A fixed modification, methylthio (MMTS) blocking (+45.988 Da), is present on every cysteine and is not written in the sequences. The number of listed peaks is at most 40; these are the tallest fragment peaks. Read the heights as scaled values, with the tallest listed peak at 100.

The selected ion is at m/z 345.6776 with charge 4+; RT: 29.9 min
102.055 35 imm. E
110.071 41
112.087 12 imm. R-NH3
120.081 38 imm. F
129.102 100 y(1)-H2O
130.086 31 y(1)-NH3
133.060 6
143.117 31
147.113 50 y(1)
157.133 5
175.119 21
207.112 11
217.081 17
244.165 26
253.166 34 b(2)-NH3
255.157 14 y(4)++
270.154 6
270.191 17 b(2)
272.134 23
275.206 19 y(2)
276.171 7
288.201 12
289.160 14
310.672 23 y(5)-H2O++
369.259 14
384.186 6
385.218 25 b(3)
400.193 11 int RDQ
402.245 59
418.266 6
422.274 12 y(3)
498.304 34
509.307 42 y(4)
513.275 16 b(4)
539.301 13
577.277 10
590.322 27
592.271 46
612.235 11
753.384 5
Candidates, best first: {"LRDQNDESFKK": "99%"}
Molecular formula: C58H94N18O21
Monoisotopic mass: 1378.6841 Da
Precursor error: -2.0 ppm
Intensity explained: 51%
Protein: RING finger protein PSH1 (PSH1, Q12161)
Taxon: Saccharomyces cerevisiae
Precursor neutral mass: 1378.681 Da
Looks chimeric with: RVIEHNLR, 3+, precursor 346.20. Ions: y(1) 175.119, y(2) 288.201, b(3) 369.259, y(3) 402.245, b(4) 498.304, y(4) 539.301

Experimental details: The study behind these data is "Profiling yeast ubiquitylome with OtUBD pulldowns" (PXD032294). Sample origin: Saccharomyces cerevisiae. Experimental condition: material: whole cell lysate, affinity pulldown eluate; medium: YPD; time: mid-exponential phase. The digestion used trypsin. The spectra were recorded on Q Exactive.